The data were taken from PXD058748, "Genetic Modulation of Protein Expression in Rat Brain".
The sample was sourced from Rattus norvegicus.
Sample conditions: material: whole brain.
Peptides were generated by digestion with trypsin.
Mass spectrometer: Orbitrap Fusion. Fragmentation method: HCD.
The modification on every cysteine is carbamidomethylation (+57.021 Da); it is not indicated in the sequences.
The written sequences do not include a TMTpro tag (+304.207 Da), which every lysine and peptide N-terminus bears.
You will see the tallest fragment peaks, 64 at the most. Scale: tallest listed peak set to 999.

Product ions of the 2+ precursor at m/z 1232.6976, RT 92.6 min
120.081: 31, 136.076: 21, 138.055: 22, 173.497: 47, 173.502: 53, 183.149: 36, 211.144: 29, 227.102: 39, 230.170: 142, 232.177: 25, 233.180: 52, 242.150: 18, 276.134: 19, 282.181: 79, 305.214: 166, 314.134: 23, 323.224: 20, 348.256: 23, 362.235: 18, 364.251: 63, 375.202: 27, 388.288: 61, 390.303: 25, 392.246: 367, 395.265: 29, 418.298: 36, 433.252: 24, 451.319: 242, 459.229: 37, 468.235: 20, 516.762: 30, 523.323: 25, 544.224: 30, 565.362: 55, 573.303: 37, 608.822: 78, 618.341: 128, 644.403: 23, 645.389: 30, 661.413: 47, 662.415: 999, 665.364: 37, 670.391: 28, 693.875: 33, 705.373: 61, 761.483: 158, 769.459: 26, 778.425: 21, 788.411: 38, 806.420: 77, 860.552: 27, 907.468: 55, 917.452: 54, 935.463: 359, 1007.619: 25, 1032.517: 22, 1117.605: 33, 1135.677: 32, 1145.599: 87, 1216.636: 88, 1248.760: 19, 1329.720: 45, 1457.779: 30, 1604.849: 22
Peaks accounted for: 451.319 = y(1); 565.362 = y(2); 662.415 = y(3); 761.483 = y(4); 860.552 = y(5); 1007.619 = y(6); 1135.677 = y(8); 1248.760 = y(9); 392.246 = b(1); 618.341 = b(3); 705.373 = b(4); 806.420 = b(5); 935.463 = b(6); 1032.517 = b(7); 1145.599 = b(8); 1216.636 = b(9); 1329.720 = b(10); 1457.779 = b(12); 1604.849 = b(13); 644.403 = y(3)-H2O; 645.389 = y(3)-NH3; 788.411 = b(5)-H2O; 917.452 = b(6)-H2O; 364.251 = a(1); 778.425 = a(5); 907.468 = a(6); 1117.605 = a(8); 183.149 = int. PL-CO; 211.144 = int. PL; 227.102 = int. PE; 242.150 = int. ALG; 276.134 = int. GAF; 282.181 = int. PLA; 314.134 = int. PES; 375.202 = int. GAFV; 395.265 = int. PLAL; 523.323 = int. PLALGA; 544.224 = int. PESTE; 120.081 = immonium F; 305.214 = cleaved tag
Call: SPESTEPLALGAFVVPNK - 0.99
PTMs: only the fixed ones | Precursor error: -2.6 ppm | Precursor neutral mass: 2463.381 Da | Order taken from the database: P2-E3, G11-A12